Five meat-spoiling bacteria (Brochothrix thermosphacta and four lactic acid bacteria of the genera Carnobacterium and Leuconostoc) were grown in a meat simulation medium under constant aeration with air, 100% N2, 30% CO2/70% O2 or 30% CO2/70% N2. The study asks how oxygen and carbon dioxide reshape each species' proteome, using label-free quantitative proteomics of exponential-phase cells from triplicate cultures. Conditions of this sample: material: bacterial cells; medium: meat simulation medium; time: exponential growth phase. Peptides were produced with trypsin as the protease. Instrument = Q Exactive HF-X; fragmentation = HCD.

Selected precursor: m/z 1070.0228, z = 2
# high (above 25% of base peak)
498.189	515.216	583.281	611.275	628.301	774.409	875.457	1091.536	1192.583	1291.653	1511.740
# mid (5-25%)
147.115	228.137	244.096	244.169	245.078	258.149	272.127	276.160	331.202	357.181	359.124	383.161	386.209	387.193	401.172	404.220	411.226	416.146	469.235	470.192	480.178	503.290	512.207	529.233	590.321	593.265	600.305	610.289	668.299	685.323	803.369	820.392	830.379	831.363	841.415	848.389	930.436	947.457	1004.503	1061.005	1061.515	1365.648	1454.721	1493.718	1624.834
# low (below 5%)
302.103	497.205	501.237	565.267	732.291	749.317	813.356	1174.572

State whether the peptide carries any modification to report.
None.

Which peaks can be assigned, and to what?
y1 +K at 147.115; y2 +E at 276.160; y3 +Q at 404.220; y4 +V at 503.290; y5 +S at 590.321; y7 +PS at 774.409; y8 +T at 875.457; y9 +E at 1004.503; y10 +S at 1091.536; y11 +T at 1192.583; y12 +V at 1291.653; y13 +Y at 1454.721; y14 +G at 1511.740; y15 +I at 1624.834; b3 +VGD at 272.127; b4 +E at 401.172; b5 +N at 515.216; b6 +I at 628.301; b7 +G at 685.323; b8 +Y at 848.389; b9 +V at 947.457; y2-H2O at 258.149; y3-H2O at 386.209; y3-NH3 at 387.193; y11-H2O at 1174.572; y14-H2O at 1493.718; b4-H2O at 383.161; b5-H2O at 497.205; b5-NH3 at 498.189; b6-H2O at 610.289; b6-NH3 at 611.275; b7-NH3 at 668.299; b8-H2O at 830.379; b8-NH3 at 831.363; b9-NH3 at 930.436; a6 at 600.305; a8 at 820.392; parent-NH3^2 at 1061.515; int(NI) at 228.137; int(EN) at 244.096; int(DE) at 245.078; int(GDE) at 302.103; int(ENI) at 357.181; int(DEN) at 359.124; int(GDEN) at 416.146

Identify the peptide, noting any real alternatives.
VGDENIGYVTSETPSSVQEK (0.99)

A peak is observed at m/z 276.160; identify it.
You are looking at y2 at m/z 276.160, which corresponds to the last 2 residues (EK), charge 1+.